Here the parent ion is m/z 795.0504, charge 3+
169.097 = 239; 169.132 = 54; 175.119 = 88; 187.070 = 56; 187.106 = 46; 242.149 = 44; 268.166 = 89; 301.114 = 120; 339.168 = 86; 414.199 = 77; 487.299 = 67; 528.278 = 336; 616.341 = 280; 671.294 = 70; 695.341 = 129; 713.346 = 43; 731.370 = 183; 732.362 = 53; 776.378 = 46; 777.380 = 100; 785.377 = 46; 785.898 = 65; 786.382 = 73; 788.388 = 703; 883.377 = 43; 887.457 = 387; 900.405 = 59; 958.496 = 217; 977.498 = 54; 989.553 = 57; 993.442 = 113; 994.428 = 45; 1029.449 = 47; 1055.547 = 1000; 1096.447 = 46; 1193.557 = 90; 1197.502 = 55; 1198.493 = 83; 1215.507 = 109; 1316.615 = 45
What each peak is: y1 175.119; y4 487.299; y5 616.341; y6 731.370; y7 788.388; y8 887.457; y9 958.496; y10 1055.547; y10^2+ 528.278; b2 187.070; b3 301.114; b4 414.199; b6 671.294; b8 900.405; b9 1029.449; b11 1215.507; b8-17 883.377; b11-18 1197.502; b11-17 1198.493; int PA 169.097; int LQ 242.149; int GLP 268.166
Matches:
1) DANLQEQTEEGLPAVGDEQLAR [almost certain, 99%]
Elemental formula: C98H159N29O40 | Calculated mass: 2382.1299 Da | Precursor mass error: -0.2 ppm | Bond coverage: 15 of 21 | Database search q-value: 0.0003 | Precursor neutral mass: 2382.129 Da | Stretches of unproven order: D1-A2, Q5-E6, Q7-T8, E10-G11, Q19-A21

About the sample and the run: enzyme=trypsin. Setup: Orbitrap Fusion, HCD.